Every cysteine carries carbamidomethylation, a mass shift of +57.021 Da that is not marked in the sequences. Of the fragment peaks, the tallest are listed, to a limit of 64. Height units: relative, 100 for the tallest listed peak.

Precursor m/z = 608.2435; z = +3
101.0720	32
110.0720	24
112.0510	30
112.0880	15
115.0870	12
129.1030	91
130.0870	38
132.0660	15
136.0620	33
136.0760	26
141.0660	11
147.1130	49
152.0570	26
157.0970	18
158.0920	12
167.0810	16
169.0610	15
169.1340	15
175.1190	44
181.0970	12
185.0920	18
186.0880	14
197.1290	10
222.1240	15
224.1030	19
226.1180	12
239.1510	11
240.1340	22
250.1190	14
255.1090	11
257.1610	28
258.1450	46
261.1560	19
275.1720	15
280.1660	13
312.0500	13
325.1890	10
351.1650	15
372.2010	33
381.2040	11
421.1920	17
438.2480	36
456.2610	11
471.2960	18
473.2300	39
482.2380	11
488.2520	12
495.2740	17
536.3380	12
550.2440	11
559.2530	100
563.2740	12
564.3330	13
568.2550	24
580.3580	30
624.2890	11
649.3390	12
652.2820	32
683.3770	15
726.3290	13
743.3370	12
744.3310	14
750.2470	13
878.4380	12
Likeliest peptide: S[Phospho]RNNS[Phospho]EPPFASGANSK - probable, 90%
Molecular formula: C68H109N23O32P2 | Theoretical neutral mass: 1821.7084 Da | Precursor mass error: +0.1 ppm | Share of listed intensity explained: 17% | Bond coverage: 4 of 15 | From protein: MFS phosphate transporter (NCU07375, Q7S2I7) | Organism: Neurospora crassa | Neutral mass: 1821.709 Da | Order not shown by the fragments: S1-E6, P8-A10, S11-S15
Peak identities:
147.1130	y1
563.2740	y6
878.4380	y9
488.2520	y10 2+
129.1030	y1-H2O
130.0870	y1-NH3
750.2470	b6-H3PO4
112.0880	imm(R-NH3)

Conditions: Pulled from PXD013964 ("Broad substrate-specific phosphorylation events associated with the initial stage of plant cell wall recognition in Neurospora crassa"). Source species: Neurospora crassa. Recorded for this sample: strain: FGSC 2489; genotype: wild type; medium: Vogel's salts, pre-grown on 2% sucrose; treatment: D-xylose; dose: 2 mM; time: 2 minute; extract: IMAC phosphopeptide enrichment. Peptides were generated by digestion with trypsin. Source instrument: Q Exactive.